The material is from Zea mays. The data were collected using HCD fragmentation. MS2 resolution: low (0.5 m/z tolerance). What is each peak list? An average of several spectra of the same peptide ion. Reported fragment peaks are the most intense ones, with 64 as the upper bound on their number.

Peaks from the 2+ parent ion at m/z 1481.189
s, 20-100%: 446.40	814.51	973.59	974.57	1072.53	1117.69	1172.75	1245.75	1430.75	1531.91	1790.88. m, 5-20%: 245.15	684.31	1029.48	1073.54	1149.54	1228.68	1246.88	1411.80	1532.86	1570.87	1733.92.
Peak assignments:
446.40 y4
973.59 y9
1117.69 y11
1245.75 y13
1531.91 y16
1733.92 y18
1790.88 y19
814.51 b7
1072.53 b9
1228.68 b11
1430.75 b13
245.15 y2-NH3
1570.87 b15-H2O
974.57 y9 M+1
1073.54 b9 M+1
1246.88 y13 M+1
1532.86 y16 M+1
Best hit: MVALFDHEEVGSDSAQGAGSPAMLDALSR
Posterior probability: 90%
Modifications: none; Elemental formula: C124H197N35O45S2; Intensity explained: 89%; Bonds covered: 9 of 28